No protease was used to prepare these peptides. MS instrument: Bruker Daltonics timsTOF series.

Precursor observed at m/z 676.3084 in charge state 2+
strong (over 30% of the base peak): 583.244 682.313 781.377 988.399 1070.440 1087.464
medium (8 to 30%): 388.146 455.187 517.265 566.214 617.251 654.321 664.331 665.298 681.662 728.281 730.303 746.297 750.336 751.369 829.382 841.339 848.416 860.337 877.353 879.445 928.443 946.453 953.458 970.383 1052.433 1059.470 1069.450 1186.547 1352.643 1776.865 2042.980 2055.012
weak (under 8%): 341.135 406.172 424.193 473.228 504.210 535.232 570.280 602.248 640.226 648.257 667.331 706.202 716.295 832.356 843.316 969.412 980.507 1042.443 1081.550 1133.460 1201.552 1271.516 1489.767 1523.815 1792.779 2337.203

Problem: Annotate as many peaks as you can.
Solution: b8 988.399, b9 1087.464, internal PNENQ 583.244, b9-NH3 1070.440, internal PNENQV 682.313, b8-H2O 970.383, b7 860.337, b6 746.297, y8 946.453, y8-H2O 928.443, b3-H2O 388.146, b9-H2O 1069.450, b10 1186.547, internal PNEN 455.187, a9 1059.470, b6-H2O 728.281, b5 617.251, b7-NH3 843.316

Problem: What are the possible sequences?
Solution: EEFPNENQVVF [99%]

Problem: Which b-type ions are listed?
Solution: b5, b6, b7, b8, b9 and b10.

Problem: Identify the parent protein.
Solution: Endoplasmic reticulum resident protein 44 (ERP44, Q9BS26), residues 77 to 87.